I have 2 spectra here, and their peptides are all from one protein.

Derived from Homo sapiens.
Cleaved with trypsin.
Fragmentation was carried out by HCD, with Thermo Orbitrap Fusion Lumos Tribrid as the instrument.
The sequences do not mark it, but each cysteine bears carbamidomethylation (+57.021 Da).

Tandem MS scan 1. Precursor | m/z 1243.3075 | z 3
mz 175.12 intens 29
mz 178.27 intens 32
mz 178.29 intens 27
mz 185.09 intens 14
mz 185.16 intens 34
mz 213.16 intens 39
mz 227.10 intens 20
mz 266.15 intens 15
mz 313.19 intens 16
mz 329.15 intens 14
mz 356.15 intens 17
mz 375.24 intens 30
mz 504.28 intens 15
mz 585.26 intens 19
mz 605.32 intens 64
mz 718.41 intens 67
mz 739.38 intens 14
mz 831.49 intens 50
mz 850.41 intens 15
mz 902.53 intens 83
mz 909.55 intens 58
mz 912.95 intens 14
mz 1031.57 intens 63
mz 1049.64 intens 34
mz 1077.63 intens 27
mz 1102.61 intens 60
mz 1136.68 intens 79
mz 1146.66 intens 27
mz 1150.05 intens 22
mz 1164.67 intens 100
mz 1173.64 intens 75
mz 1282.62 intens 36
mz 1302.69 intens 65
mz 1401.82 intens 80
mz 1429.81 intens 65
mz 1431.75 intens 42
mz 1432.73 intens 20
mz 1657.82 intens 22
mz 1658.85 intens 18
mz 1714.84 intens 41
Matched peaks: 175.12 is y1 +R, 375.24 is y3 +TV, 504.28 is y4 +E, 605.32 is y5 +T, 718.41 is y6 +L, 831.49 is y7 +L, 902.53 is y8 +A, 1031.57 is y9 +E, 1102.61 is y10 +A, 1173.64 is y11 +A, 1302.69 is y12 +E, 1657.82 is y15 +PEE, 1714.84 is y16 +G, 1150.05 is y22^2, 1282.62 is y25^2 +PPA, 213.16 is b2 +VL, 909.55 is b8, 1077.63 is b10 +PA, 1164.67 is b11 +S, 1429.81 is b14 +PPA, 912.95 is y17-H2O^2, 1146.66 is b11-H2O, 185.16 is a2, 1049.64 is a10, 1136.68 is a11, 1401.82 is a14, 185.09 is int. SP, 227.10 is int. PE, 266.15 is int. PPA, 313.19 is int. LQA, 329.15 is int. PSGS, 356.15 is int. PEE, 585.26 is int. PSGSQQ
Candidates:
1. VLLQALDRPASPPAPSGSQQGPEEEAAEALLTETVR [very high, 99%]

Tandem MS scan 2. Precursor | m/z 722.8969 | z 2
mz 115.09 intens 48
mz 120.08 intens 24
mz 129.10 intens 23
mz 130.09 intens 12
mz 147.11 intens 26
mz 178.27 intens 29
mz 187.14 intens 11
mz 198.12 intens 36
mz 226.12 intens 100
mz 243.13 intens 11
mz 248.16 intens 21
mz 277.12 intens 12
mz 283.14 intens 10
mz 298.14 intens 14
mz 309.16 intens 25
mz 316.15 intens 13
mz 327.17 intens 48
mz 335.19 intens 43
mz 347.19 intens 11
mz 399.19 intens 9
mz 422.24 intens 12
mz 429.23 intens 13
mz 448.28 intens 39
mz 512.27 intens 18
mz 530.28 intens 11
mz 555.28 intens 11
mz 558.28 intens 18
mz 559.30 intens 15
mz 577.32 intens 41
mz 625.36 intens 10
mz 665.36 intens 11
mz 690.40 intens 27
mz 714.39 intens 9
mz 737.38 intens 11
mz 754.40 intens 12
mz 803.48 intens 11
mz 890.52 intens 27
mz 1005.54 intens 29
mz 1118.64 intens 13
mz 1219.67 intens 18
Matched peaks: 147.11 is y1 +K, 248.16 is y2 +T, 335.19 is y3 +S, 448.28 is y4 +L, 577.32 is y5 +E, 690.40 is y6 +I, 803.48 is y7 +L, 890.52 is y8 +S, 1005.54 is y9 +D, 1118.64 is y10 +I, 1219.67 is y11 +T, 226.12 is b2 +PQ, 327.17 is b3 +T, 555.28 is b5 +ID, 129.10 is y1-H2O, 130.09 is y1-NH3, 559.30 is y5-H2O, 665.36 is y12-H2O^2, 309.16 is b3-H2O, 422.24 is b4-H2O, 737.38 is b7-H2O, 198.12 is a2, 714.39 is parent-NH3^2, 243.13 is int. IE, 298.14 is int. IDS-H2O, 316.15 is int. IDS, 429.23 is int. IDSL
Candidates:
1. PQTIDSLIELSTK [very high, 99%]

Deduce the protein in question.
Neurosecretory protein VGF (VGF, O15240).

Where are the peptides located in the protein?
VLLQALDRPASPPAPSGSQQGPEEEAAEALLTETVR (85-120), PQTIDSLIELSTK (449-461).

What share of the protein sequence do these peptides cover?
That is 49 of 615 residues, so 8%.